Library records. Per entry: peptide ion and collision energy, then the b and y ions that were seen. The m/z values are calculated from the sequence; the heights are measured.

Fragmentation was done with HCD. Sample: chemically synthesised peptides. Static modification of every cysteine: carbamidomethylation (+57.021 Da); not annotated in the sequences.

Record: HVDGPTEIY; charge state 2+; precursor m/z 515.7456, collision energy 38
BEGIN PEAKS
182.081 -> I=96 y1
205.095 -> I=1 b4 2+
237.135 -> I=71 b2
253.622 -> I=2 b5 2+
295.165 -> I=13 y2
304.145 -> I=2 b6 2+
352.162 -> I=35 b3
409.183 -> I=69 b4
506.236 -> I=5 b5
607.283 -> I=29 b6
622.308 -> I=1 y5
736.326 -> I=100 b7
849.410 -> I=5 b8
END PEAKS

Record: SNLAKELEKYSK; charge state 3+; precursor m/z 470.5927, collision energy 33
BEGIN PEAKS
147.113 -> I=19 y1
199.108 -> I=2 y3 2+
202.082 -> I=100 b2
234.145 -> I=31 y2
263.155 -> I=4 y4 2+
315.166 -> I=14 b3
327.676 -> I=1 y5 2+
384.219 -> I=5 y6 2+
386.203 -> I=4 b4
397.208 -> I=32 y3
448.740 -> I=4 y7 2+
512.787 -> I=42 y8 2+
514.298 -> I=1 b5
525.303 -> I=27 y4
548.306 -> I=80 y9 2+
588.817 -> I=3 b10 2+
604.848 -> I=70 y10 2+
632.333 -> I=2 b11 2+
643.341 -> I=7 b6
654.346 -> I=28 y5
661.869 -> I=14 y11 2+
756.425 -> I=3 b7
767.430 -> I=26 y6
885.468 -> I=2 b8
896.472 -> I=48 y7
1024.567 -> I=11 y8
1095.604 -> I=6 y9
END PEAKS

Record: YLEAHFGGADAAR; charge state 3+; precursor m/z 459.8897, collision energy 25
BEGIN PEAKS
123.582 -> I=1 y2 2+
175.119 -> I=2 y1
216.614 -> I=1 y4 2+
246.156 -> I=1 y2
252.132 -> I=1 y5 2+
277.155 -> I=12 b2
307.650 -> I=1 b5 2+
317.193 -> I=8 y3
381.184 -> I=1 b6 2+
382.688 -> I=2 y8 2+
406.197 -> I=1 b3
409.695 -> I=1 b7 2+
432.220 -> I=4 y4
438.206 -> I=1 b8 2+
451.217 -> I=34 y9 2+
477.234 -> I=1 b4
486.736 -> I=19 y10 2+
503.257 -> I=2 y5
531.238 -> I=1 b10 2+
551.257 -> I=100 y11 2+
560.279 -> I=6 y6
607.799 -> I=74 y12 2+
614.293 -> I=2 b5
617.300 -> I=24 y7
764.369 -> I=18 y8
818.383 -> I=1 b7
875.405 -> I=1 b8
901.427 -> I=1 y9
946.442 -> I=1 b9
972.465 -> I=1 y10
END PEAKS

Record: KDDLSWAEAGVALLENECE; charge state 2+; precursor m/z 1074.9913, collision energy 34
BEGIN PEAKS
148.060 -> I=8 y1
244.129 -> I=7 b2
308.091 -> I=100 y2
359.156 -> I=6 b3
437.134 -> I=10 y3
472.240 -> I=9 b4
537.249 -> I=3 b10 2+
551.177 -> I=14 y4
559.272 -> I=7 b5
586.783 -> I=5 b11 2+
622.301 -> I=7 b12 2+
678.843 -> I=2 b13 2+
680.219 -> I=7 y5
745.352 -> I=11 b6
793.303 -> I=10 y6
816.389 -> I=13 b7
906.387 -> I=5 y7
921.449 -> I=3 b17 2+
945.431 -> I=12 b8
977.424 -> I=4 y8
1016.468 -> I=11 b9
1073.490 -> I=9 b10
1172.558 -> I=14 b11
1243.595 -> I=14 b12
1356.679 -> I=8 b13
1469.763 -> I=2 b14
END PEAKS

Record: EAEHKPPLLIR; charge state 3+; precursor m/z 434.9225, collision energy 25
BEGIN PEAKS
175.119 -> I=36 y1
201.087 -> I=13 b2
288.203 -> I=24 y2
306.216 -> I=15 y5 2+
330.130 -> I=3 b3
346.672 -> I=8 b6 2+
354.742 -> I=100 y6 2+
401.287 -> I=96 y3
418.789 -> I=38 y7 2+
451.740 -> I=7 b8 2+
467.188 -> I=10 b4
487.319 -> I=27 y8 2+
508.282 -> I=5 b9 2+
514.371 -> I=39 y4
551.840 -> I=27 y9 2+
564.824 -> I=7 b10 2+
587.359 -> I=17 y10 2+
595.283 -> I=18 b5
611.424 -> I=78 y5
692.336 -> I=5 b6
708.477 -> I=69 y6
836.572 -> I=5 y7
END PEAKS

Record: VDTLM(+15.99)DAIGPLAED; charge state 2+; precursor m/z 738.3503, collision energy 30
BEGIN PEAKS
134.045 -> I=28 y1
215.103 -> I=9 b2
263.087 -> I=25 y2
316.150 -> I=13 b3
334.124 -> I=33 y3
429.234 -> I=6 b4
544.261 -> I=35 y5
576.270 -> I=7 b5
601.283 -> I=94 y6
691.297 -> I=18 b6
714.367 -> I=10 y7
762.334 -> I=41 b7
875.418 -> I=35 b8
932.439 -> I=100 b9
1029.492 -> I=7 b10
1142.576 -> I=8 b11
END PEAKS

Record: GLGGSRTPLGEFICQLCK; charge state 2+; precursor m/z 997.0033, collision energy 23
BEGIN PEAKS
307.143 -> I=93 y2
420.228 -> I=62 y3
548.286 -> I=28 y4
629.337 -> I=28 b7
708.317 -> I=81 y5
787.393 -> I=40 b15 2+
839.473 -> I=39 b9
843.935 -> I=35 b16 2+
896.495 -> I=27 b10
911.951 -> I=53 y16 2+
923.951 -> I=58 b17 2+
968.469 -> I=100 y7
968.493 -> I=100 y17 2+
1025.537 -> I=43 b11
1154.533 -> I=24 y9
1285.690 -> I=83 b13
1364.670 -> I=32 y11
1445.721 -> I=29 b14
1573.779 -> I=37 b15
1686.863 -> I=63 b16
END PEAKS

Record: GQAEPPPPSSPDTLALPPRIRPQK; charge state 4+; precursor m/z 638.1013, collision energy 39
BEGIN PEAKS
147.113 -> I=40 y1
186.087 -> I=100 b2
257.124 -> I=48 b3
386.167 -> I=17 b4
483.220 -> I=35 b5
496.312 -> I=15 y8 2+
580.273 -> I=31 b6
588.372 -> I=25 y10 2+
625.027 -> I=16 y17 3+
657.378 -> I=66 y18 3+
677.325 -> I=9 b7
689.729 -> I=9 y19 3+
695.438 -> I=75 y12 2+
722.079 -> I=8 y20 3+
752.952 -> I=30 y13 2+
801.478 -> I=57 y14 2+
844.994 -> I=16 y15 2+
888.510 -> I=51 y16 2+
937.036 -> I=96 y17 2+
985.563 -> I=65 y18 2+
1034.089 -> I=14 y19 2+
END PEAKS

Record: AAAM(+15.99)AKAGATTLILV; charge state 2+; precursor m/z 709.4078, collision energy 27
BEGIN PEAKS
143.081 -> I=3 b2
214.119 -> I=3 b3
231.170 -> I=48 y2
344.254 -> I=6 y3
361.154 -> I=6 b4
430.718 -> I=5 b10 2+
432.191 -> I=8 b5
481.242 -> I=63 b11 2+
537.784 -> I=100 b12 2+
560.286 -> I=6 b6
594.326 -> I=46 b13 2+
631.323 -> I=4 b7
650.868 -> I=6 b14 2+
688.345 -> I=3 b8
759.382 -> I=7 b9
860.429 -> I=5 b10
961.477 -> I=28 b11
1074.561 -> I=66 b12
1187.645 -> I=34 b13
END PEAKS

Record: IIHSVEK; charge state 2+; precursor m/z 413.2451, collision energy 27
BEGIN PEAKS
147.113 -> I=19 y1
227.175 -> I=18 b2
276.155 -> I=5 y2
300.161 -> I=63 y5 2+
356.703 -> I=30 y6 2+
364.234 -> I=13 b3
375.224 -> I=9 y3
451.266 -> I=2 b4
462.256 -> I=27 y4
550.335 -> I=1 b5
599.315 -> I=100 y5
679.377 -> I=7 b6
712.399 -> I=22 y6
END PEAKS

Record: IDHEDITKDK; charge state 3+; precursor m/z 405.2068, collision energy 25
BEGIN PEAKS
147.113 -> I=25 y1
229.118 -> I=9 b2
262.140 -> I=8 y2
302.687 -> I=9 y5 2+
305.627 -> I=7 b5 2+
390.235 -> I=10 y3
491.282 -> I=26 y4
493.251 -> I=46 y8 2+
534.254 -> I=13 b9 2+
550.765 -> I=100 y9 2+
610.247 -> I=27 b5
719.393 -> I=5 y6
848.436 -> I=9 y7
END PEAKS

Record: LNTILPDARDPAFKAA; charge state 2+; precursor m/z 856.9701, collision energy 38
BEGIN PEAKS
161.092 -> I=1 y2
228.134 -> I=73 b2
289.187 -> I=16 y3
329.182 -> I=100 b3
436.255 -> I=4 y4
442.266 -> I=11 b4
473.759 -> I=1 y9 2+
555.350 -> I=1 b5
579.799 -> I=1 y11 2+
604.345 -> I=8 y6
636.341 -> I=1 y12 2+
719.372 -> I=1 y7
767.430 -> I=1 b7
812.446 -> I=2 b15 2+
875.473 -> I=6 y8
946.510 -> I=62 y9
994.568 -> I=2 b9
1061.537 -> I=5 y10
1109.595 -> I=14 b10
1158.590 -> I=58 y11
1271.674 -> I=22 y12
1277.685 -> I=3 b12
1384.758 -> I=6 y13
1424.753 -> I=3 b13
1485.806 -> I=3 y14
END PEAKS